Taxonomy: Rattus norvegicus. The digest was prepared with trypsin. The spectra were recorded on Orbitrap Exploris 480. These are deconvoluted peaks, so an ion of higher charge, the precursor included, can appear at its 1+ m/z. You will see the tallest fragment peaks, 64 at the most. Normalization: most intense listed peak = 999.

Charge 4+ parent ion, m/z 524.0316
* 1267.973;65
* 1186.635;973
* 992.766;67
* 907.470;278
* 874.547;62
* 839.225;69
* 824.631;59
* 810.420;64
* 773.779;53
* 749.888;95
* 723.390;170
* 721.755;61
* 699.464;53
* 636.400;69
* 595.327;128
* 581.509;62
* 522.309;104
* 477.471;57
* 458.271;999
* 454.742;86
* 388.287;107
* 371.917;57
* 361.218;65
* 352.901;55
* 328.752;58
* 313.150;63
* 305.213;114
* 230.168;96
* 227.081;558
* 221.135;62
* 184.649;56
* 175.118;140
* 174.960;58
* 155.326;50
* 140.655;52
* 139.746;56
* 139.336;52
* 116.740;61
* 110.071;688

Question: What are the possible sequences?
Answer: [TMTpro]-SC[Carbamidomethyl]SK[TMTpro]DPSGAHPSVR
Confidence: 0.99

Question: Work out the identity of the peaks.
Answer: 458.27 is y4 | 1186.64 is b5 | 110.07 is imm(H) | 907.47 is y9 | 723.39 is y7 | 175.12 is y1 | 595.33 is y5 | 305.21 is tag ion | 749.89 is b9^2 | 361.22 is y3 | 810.42 is y8 | 313.15 is int(PSGA)

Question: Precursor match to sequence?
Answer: The calculated m/z is 524.0318, so the error is -0.4 ppm.

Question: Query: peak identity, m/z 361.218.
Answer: m/z 361.218, ion y3, the last 3 residues (SVR), charge 1+.

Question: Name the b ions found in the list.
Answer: b5 and b9.

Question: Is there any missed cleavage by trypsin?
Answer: Missed after K4; count 1.